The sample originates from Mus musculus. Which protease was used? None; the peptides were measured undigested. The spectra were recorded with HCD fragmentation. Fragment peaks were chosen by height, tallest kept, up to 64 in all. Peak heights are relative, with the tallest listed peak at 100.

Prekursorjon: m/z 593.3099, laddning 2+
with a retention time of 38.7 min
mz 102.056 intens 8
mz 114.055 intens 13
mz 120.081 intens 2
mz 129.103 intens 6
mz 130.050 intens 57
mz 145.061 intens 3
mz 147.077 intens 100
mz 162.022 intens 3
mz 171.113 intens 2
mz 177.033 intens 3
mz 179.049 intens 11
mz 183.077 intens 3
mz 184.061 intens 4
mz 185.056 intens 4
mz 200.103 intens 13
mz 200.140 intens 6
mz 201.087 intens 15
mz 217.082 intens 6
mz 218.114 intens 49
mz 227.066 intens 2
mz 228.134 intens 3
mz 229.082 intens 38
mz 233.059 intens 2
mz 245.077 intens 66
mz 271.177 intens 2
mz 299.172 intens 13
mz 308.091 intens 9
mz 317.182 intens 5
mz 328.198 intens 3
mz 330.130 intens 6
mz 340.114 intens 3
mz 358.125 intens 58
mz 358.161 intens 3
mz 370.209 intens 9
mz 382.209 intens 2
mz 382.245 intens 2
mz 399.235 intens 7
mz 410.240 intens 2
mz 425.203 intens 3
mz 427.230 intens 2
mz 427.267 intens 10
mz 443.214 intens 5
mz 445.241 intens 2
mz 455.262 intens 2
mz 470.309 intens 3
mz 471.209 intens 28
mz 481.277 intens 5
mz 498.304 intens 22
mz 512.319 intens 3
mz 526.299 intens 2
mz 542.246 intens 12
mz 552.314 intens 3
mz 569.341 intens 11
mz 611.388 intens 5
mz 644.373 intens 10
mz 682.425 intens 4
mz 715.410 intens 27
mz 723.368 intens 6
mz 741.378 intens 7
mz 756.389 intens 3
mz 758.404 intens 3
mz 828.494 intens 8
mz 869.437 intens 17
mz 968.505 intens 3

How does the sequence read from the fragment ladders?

The neutral mass of the precursor (m/z 593.3099, 2+) is 1184.605 Da.

y ladder, read from the C-terminal end, beginning with water plus a proton (19.018):
y1 147.077: +128.059 = Q
y2 218.114: +71.037 = A
y3 317.182: +99.068 = V
y4 445.241: +128.059 = Q
y6 644.373: +199.132 = a gap that fits A + K (order open)
y7 715.410: +71.037 = A
y8 828.494: +113.084 = L/I
Mass difference, last y ion to MH+: 357.12 = unidentified residues

The b ladder begins at 1.007 (a proton) and is read from the N-terminus:
b1 114.055: +113.048 = A with the terminal +42.01
b2 229.082: +115.027 = D
b3 358.125: +129.043 = E
b4 471.209: +113.084 = L/I
b5 542.246: +71.037 = A
b7 741.378: +199.132 = a gap that fits A + K (order open)
b8 869.437: +128.059 = Q
b9 968.505: +99.068 = V
MH+ minus water minus the last b ion: 199.10 = a gap that fits A + Q (order open)

Partial sequence: [Acetyl]-ADELA<gap 199.132>QVAQ. Mass does not tell L from I, so L stands for either.

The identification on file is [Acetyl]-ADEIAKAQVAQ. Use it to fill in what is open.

199.132 Da is KA, whose residues add up to 199.132.
The peptide's calculated mass is 1184.604 Da.

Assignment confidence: near certain, 99%
Marked peaks: 102.056 -> imm(E) | 114.055 -> b1 | 130.050 -> y1-NH3 | 147.077 -> y1 | 171.113 -> int. VA | 200.103 -> y2-H2O | 200.140 -> int. AK | 201.087 -> a2 | 217.082 -> int. DE-CO | 218.114 -> y2 | 227.066 -> int. DE-H2O | 228.134 -> int. QV | 229.082 -> b2 | 245.077 -> int. DE | 271.177 -> int. AKA | 299.172 -> y3-H2O | 317.182 -> y3 | 328.198 -> int. KAQ | 330.130 -> a3 | 340.114 -> b3-H2O | 358.125 -> b3 | 358.161 -> int. DEI | 370.209 -> int. AQVA | 399.235 -> int. AKAQ | 427.230 -> y4-H2O | 427.267 -> int. KAQV | 443.214 -> a4 | 445.241 -> y4 | 471.209 -> b4 | 542.246 -> b5 | 644.373 -> y6 | 715.410 -> y7 | 723.368 -> b7-H2O | 741.378 -> b7 | 828.494 -> y8 | 869.437 -> b8 | 968.505 -> b9